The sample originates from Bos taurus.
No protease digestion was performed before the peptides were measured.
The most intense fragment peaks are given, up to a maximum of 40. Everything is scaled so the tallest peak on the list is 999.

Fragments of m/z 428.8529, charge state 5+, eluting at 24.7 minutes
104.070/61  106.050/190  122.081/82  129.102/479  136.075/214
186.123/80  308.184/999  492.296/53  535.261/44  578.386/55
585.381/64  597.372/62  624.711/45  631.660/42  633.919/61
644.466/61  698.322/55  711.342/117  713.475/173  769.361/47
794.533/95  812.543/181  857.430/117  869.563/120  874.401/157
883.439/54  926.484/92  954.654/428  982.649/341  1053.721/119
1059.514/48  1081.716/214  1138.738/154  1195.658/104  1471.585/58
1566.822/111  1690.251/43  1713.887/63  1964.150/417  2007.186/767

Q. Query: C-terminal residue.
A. S = serine.

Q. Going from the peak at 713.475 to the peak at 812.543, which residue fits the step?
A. A difference of 99.068 is observed; it matches valine (V), residue mass 99.068.

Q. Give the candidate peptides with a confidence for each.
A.
  AKRTKKVGIVGKYGTRYGAS: 99%

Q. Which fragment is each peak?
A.
106.050 → y1
136.075 → imm. Y
535.261 → y5-H2O
585.381 → b5
633.919 → b12^2
711.342 → y7
713.475 → b6
794.533 → b7-H2O
812.543 → b7
869.563 → b8
874.401 → y8
954.654 → a9
982.649 → b9
1053.721 → a10
1059.514 → y10
1081.716 → b10
1138.738 → b11
1964.150 → b18